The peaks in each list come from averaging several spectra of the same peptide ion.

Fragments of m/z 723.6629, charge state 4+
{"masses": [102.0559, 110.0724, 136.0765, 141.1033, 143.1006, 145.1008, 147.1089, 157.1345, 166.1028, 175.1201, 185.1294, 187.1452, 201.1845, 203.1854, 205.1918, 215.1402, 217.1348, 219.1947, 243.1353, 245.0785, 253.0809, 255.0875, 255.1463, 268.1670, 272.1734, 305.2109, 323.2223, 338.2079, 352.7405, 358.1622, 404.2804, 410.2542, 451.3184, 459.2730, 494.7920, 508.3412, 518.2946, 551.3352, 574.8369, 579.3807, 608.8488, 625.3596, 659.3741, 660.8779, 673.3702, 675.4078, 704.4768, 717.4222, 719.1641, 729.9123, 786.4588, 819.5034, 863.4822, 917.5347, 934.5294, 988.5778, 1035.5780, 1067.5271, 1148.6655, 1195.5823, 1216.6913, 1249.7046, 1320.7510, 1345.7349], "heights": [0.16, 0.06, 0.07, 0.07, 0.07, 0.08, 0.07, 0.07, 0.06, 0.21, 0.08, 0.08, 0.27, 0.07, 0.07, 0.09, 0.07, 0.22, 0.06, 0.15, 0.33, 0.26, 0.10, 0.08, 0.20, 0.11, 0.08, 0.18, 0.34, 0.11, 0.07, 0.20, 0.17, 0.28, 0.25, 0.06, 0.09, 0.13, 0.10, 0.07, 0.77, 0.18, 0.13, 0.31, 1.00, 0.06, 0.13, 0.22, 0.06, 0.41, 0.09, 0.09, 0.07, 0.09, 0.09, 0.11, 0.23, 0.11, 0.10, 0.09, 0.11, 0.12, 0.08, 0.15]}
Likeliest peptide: [iTRAQ8plex]-VRDIEALDELLATLTDDK[iTRAQ8plex]PR
Match confidence: 0.99
Mods: an iTRAQ 8-plex tag on the N-terminus and an iTRAQ 8-plex tag on K18 | Calculated mass: 2890.6225 Da | Intensity explained: 74% | Source protein: 7-carboxy-7-deazaguanine synthase (queE, P64554) | Species: Escherichia coli | Order taken from the database: R2-D3, I4-E5
Matched peaks:
102.06: imm. E
157.13: int. AL-CO
175.12: y1
185.13: int. AL
187.15: int. TL-CO
215.14: int. TL
243.14: int. IE
245.08: int. DE
255.15: y2-NH3
272.17: y2
305.21: tag ion
338.21: b3^2
352.74: y3^2
358.16: int. DIE
404.28: b1
410.25: y4^2
459.27: b5^2
494.79: b6^2
518.29: y6^2
551.34: b7^2
574.84: y7^2
608.85: b8^2
625.36: y8^2
660.88: y9^2
673.37: b9^2
675.41: b3
704.48: y3
717.42: y10^2
719.16: p-H2O^4
729.91: b10^2
786.46: b11^2
819.50: y4
917.53: b5
934.53: y5
988.58: b6
1035.58: y6
1148.67: y7
1216.69: b8
1249.70: y8
1320.75: y9
1345.73: b9

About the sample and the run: organism=Escherichia coli. Fragmentation by HCD.